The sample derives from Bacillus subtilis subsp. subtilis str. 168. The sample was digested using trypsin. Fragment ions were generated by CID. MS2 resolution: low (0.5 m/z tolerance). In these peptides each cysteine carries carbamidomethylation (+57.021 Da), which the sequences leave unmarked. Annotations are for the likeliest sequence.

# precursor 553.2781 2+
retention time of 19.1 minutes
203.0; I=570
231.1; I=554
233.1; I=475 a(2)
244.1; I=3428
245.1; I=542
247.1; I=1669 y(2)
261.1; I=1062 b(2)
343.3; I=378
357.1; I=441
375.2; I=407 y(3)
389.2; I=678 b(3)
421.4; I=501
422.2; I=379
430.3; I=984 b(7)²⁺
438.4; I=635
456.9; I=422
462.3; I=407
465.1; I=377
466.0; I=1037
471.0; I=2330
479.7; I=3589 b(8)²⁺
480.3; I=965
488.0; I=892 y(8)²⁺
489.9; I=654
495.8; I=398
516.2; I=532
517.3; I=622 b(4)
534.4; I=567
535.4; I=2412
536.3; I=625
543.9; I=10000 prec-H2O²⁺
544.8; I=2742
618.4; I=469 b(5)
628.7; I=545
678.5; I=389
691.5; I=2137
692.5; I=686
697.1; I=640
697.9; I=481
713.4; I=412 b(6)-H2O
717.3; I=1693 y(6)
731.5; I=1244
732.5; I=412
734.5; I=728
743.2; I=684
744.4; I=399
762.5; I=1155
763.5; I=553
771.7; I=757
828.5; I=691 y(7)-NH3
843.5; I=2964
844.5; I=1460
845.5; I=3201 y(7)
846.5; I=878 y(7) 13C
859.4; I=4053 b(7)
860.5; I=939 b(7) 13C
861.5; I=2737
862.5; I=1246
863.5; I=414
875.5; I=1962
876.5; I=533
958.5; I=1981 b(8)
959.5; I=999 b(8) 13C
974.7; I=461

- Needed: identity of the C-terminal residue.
  Glutamate (E)

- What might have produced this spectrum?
  MEQKTLQVE - very strong, 99%

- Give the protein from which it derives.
  Copper chaperone CopZ (copZ, O32221), residues 1 to 9.